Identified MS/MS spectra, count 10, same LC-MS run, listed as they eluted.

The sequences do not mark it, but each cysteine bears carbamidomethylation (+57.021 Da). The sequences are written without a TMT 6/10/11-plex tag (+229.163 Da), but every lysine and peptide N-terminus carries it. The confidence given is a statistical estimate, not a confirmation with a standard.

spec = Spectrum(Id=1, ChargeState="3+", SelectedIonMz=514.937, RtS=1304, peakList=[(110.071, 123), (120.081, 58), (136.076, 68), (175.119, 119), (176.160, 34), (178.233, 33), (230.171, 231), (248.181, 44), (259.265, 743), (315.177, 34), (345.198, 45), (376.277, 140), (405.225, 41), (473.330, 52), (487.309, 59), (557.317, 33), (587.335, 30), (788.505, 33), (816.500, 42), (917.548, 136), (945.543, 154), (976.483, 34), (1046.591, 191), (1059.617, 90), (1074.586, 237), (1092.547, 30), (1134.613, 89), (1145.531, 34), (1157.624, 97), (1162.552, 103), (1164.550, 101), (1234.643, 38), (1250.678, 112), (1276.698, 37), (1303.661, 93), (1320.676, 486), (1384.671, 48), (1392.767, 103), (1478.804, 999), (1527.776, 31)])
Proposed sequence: DKNEEM[+15.9949]FR - good
Chemical formula: C60[13C]8H109N15[15N]2O21S | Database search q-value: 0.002 | Organism: Bacillus subtilis | Order taken from the database: K2-N3, M6-F7
Peak labels: {"immonium F": 120.081, "y1": 175.119, "tag ion": 230.171, "b1": 345.198, "y3-CH4SO": 405.225, "a3": 788.505, "b3": 816.500, "a4": 917.548, "b4": 945.543, "a5": 1046.591, "b5": 1074.586, "y7-CH4SO": 1134.613, "b6-CH4SO": 1157.624}

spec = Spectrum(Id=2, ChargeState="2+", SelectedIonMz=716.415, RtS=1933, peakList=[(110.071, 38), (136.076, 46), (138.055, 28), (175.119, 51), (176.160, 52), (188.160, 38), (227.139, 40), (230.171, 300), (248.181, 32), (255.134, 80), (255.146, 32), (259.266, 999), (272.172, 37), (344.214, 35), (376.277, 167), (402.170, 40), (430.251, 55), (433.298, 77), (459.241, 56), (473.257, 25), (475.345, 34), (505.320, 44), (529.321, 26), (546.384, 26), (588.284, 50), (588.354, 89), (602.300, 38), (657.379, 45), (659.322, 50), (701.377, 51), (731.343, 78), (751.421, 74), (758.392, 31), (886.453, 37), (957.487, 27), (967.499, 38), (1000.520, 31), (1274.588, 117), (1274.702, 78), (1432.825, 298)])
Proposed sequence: NDEAVQAVK - good
Chemical formula: C56[13C]8H108N14[15N]2O20 | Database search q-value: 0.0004 | Organism: Bacillus subtilis | Order taken from the database: none
Peak labels: {"tag ion": 230.171, "b1": 344.214, "y1": 376.277, "b2": 459.241, "y2": 475.345, "y3": 546.384, "b3": 588.284, "b4": 659.322, "b5": 758.392, "b6": 886.453, "b7": 957.487}

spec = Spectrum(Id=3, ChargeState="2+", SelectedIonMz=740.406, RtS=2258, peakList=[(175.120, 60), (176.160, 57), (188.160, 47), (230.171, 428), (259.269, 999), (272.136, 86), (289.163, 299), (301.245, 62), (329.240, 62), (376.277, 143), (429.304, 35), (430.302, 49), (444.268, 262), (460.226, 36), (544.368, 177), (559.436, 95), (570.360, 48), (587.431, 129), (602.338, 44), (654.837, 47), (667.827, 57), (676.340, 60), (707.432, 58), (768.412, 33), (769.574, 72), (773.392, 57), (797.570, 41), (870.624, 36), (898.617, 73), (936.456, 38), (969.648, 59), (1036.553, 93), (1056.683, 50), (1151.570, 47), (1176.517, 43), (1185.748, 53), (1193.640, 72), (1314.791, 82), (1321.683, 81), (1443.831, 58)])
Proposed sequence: VDAEEYPAK - firm
Chemical formula: C61[13C]8H108N12[15N]2O21 | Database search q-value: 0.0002 | Organism: Bacillus subtilis | Order taken from the database: A3-E5, P7-A8
Peak labels: {"tag ion": 230.171, "a1": 301.245, "b1": 329.240, "y1": 376.277, "y2-H2O": 429.304, "b2": 444.268, "y3": 544.368, "y4": 707.432, "b5": 773.392, "b6": 936.456, "y7": 1036.553}

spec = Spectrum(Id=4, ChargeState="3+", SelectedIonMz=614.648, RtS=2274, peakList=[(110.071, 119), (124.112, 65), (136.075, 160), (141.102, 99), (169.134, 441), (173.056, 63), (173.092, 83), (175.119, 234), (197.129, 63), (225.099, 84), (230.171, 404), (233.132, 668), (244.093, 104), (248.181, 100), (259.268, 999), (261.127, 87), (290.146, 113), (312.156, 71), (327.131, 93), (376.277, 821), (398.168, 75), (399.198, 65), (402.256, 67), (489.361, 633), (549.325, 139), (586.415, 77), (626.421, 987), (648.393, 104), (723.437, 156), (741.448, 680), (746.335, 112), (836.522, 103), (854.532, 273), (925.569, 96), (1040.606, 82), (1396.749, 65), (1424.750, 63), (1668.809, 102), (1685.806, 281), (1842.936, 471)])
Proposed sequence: TAFVYREPTEEDR - good
Chemical formula: C78[13C]4H125N20[15N]O27 | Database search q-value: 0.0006 | Organism: Bacillus subtilis | Order taken from the database: T1-A2, Y5-E7, P8-E11
Peak labels: {"immonium Y": 136.075, "y1": 175.119, "tag ion": 230.171, "y2": 290.146, "b2": 402.256, "b3": 549.325, "b4": 648.393, "y6": 746.335}

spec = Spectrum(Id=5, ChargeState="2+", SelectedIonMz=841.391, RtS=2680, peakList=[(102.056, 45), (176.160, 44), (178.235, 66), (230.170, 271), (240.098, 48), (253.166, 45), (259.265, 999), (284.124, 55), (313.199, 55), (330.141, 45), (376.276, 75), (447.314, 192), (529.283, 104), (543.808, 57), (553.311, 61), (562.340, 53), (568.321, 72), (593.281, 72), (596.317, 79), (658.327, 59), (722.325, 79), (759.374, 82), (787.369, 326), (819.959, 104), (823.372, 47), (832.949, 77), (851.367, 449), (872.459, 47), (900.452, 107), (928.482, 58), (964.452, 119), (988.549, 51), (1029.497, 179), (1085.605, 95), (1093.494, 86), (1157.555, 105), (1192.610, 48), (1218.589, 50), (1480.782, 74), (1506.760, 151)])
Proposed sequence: M[+15.9949]TDEEIEQLQNS - good
Chemical formula: C65[13C]4H113N16[15N]O29S | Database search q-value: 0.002 | Organism: Bacillus subtilis | Order taken from the database: M1-D3, Q8-S12
Peak labels: {"immonium E": 102.056, "tag ion": 230.170, "y3-H2O": 330.141, "b3-CH4SO": 529.283, "b3": 593.281, "b4-CH4SO": 658.327, "b4": 722.325, "b5-CH4SO": 787.369, "a5": 823.372, "b5": 851.367, "b6-CH4SO": 900.452, "b6": 964.452, "b7-CH4SO": 1029.497, "b7": 1093.494, "b8-CH4SO": 1157.555}

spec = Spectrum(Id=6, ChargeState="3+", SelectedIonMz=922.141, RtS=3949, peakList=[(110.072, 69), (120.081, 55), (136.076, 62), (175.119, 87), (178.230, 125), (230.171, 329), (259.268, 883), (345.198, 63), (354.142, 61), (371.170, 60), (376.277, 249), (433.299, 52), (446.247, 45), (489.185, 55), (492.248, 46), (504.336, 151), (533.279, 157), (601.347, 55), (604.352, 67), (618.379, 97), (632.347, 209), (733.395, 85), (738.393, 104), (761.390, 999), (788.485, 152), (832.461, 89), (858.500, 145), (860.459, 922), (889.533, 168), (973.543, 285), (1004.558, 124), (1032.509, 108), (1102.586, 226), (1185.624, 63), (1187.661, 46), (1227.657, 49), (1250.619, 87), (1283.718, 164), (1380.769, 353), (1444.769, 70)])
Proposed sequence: DTSVEVIEM[+15.9949]APPM[+15.9949]VDTGLNQK - firm
Chemical formula: C112[13C]8H200N26[15N]2O41S2 | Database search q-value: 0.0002 | Organism: Bacillus subtilis | Order taken from the database: M9-A10, P11-V14, G17-L18
Peak labels: {"tag ion": 230.171, "b1": 345.198, "y1": 376.277, "b2": 446.247, "y2": 504.336, "b3": 533.279, "y3-NH3": 601.347, "a4": 604.352, "y3": 618.379, "b4": 632.347, "a5": 733.395, "b5": 761.390, "y5": 788.485, "a6": 832.461, "b6": 860.459, "y6": 889.533, "b7": 973.543, "y7": 1004.558, "b8": 1102.586, "b9-CH4SO": 1185.624, "y10-CH4SO": 1283.718, "y11-CH4SO": 1380.769, "y11": 1444.769}

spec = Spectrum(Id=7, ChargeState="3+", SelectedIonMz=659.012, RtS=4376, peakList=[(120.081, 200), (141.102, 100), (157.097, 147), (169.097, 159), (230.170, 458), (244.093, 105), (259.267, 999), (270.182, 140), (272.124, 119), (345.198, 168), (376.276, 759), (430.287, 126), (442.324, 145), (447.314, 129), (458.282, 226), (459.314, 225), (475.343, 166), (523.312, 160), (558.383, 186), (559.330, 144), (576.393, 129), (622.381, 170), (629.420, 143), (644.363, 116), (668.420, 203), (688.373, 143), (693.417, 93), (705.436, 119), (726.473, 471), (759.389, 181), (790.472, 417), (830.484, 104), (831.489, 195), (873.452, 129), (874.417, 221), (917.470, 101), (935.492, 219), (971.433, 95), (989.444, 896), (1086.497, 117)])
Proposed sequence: DIWDDDPVPAVM[+15.9949]K - firm
Chemical formula: C83[13C]8H141N17[15N]2O27S | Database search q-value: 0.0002 | Organism: Bacillus subtilis | Order taken from the database: none
Peak labels: {"int PA-CO": 141.102, "int PA": 169.097, "tag ion": 230.170, "b1": 345.198, "y1": 376.276, "a2": 430.287, "b2": 458.282, "y2-CH4SO": 459.314, "y2": 523.312, "y3-CH4SO": 558.383, "y3": 622.381, "y4-CH4SO": 629.420, "b3": 644.363, "y4": 693.417, "y5-CH4SO": 726.473, "b4": 759.389, "y5": 790.472, "b5": 874.417, "b6-H2O": 971.433, "b6": 989.444, "b7": 1086.497}

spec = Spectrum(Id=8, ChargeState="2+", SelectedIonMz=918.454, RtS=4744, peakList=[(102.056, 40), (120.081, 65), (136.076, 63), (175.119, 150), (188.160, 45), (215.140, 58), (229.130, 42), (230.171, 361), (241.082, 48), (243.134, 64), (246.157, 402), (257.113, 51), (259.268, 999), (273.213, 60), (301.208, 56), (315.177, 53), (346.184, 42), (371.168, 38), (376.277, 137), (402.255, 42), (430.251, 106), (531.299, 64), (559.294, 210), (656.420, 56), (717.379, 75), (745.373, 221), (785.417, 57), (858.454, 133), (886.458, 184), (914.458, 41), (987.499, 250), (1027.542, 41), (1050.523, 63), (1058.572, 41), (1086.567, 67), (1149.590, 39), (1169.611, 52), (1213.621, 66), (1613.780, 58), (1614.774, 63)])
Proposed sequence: AEEWIEVM[+15.9949]IEDAR - firm
Chemical formula: C77[13C]4H127N18[15N]O27S | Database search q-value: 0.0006 | Organism: Bacillus subtilis | Order taken from the database: M8-D11
Peak labels: {"immonium E": 102.056, "y1": 175.119, "y2-NH3": 229.130, "tag ion": 230.171, "y2": 246.157, "a1": 273.213, "b1": 301.208, "a2": 402.255, "b2": 430.251, "a3": 531.299, "b3": 559.294, "a4": 717.379, "b4": 745.373, "y7-CH4SO": 785.417, "b5": 858.454, "parent-CH4SO²⁺": 886.458, "y8-CH4SO": 914.458, "b6": 987.499, "y9-CH4SO": 1027.542, "a7": 1058.572, "b7": 1086.567, "b8-CH4SO": 1169.611, "y10-CH4SO": 1213.621}

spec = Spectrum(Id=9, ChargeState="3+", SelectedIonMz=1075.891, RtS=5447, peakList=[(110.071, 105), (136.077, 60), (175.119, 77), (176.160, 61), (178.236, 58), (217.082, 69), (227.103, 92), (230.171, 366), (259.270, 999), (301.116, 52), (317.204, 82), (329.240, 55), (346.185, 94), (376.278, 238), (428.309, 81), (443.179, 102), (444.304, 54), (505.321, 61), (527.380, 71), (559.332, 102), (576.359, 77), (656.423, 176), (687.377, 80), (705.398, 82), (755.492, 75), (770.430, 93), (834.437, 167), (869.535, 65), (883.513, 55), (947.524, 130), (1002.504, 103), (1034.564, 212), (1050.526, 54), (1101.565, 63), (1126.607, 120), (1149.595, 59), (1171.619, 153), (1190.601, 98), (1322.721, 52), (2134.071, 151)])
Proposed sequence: TLM[+15.9949]NELNEPVPESEIIHSLEEAEK - good
Chemical formula: C134[13C]8H231N31[15N]2O49S | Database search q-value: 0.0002 | Organism: Bacillus subtilis | Order taken from the database: T1-L2, M3-E5, L6-E8, P9-I16, S18-E20
Peak labels: {"immonium H": 110.071, "tag ion": 230.171, "y1": 376.278, "int PESE": 443.179, "b2": 444.304, "y2": 505.321, "y3-NH3": 559.332, "y3": 576.359, "b4-H2O": 687.377, "y4": 705.398, "b5-CH4SO": 770.430, "b5": 834.437, "b6-CH4SO": 883.513, "y7": 1034.564, "b8-CH4SO": 1126.607, "y8": 1171.619, "b8": 1190.601, "b10-CH4SO": 1322.721}

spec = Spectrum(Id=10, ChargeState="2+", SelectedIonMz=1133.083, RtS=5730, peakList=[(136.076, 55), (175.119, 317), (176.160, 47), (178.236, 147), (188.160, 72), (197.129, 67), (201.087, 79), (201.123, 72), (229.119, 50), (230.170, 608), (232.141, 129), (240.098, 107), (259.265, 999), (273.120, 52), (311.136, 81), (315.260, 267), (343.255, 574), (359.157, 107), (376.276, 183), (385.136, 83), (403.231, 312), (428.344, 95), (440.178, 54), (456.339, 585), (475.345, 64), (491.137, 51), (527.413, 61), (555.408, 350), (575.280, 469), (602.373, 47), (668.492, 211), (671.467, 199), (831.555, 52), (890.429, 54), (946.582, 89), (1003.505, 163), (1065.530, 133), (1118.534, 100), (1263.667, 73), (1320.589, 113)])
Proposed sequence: LIVLYDSNDISLDGDLDR - good
Chemical formula: C96[13C]4H162N23[15N]O35 | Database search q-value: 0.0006 | Organism: Bacillus subtilis | Order taken from the database: S7-N8, S11-D13, G14-D15, L16-D17
Peak labels: {"immonium Y": 136.076, "y1": 175.119, "int IS": 201.123, "int DI": 229.119, "tag ion": 230.170, "y2-NH3": 273.120, "a1": 315.260, "b1": 343.255, "y3": 403.231, "a2": 428.344, "b2": 456.339, "a3": 527.413, "b3": 555.408, "y5": 575.280, "b4": 668.492, "b5": 831.555, "y8": 890.429, "b6": 946.582, "y9": 1003.505, "y10": 1118.534}

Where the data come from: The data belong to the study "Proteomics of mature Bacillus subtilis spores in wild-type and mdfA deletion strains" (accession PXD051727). The sample originates from Bacillus subtilis PY79. Recorded for this sample: strain: PY79; material: mature spores; extract: high pH reversed-phase peptide fraction; fraction: 1. The proteins underwent trypsin digestion. Source instrument: Orbitrap Fusion.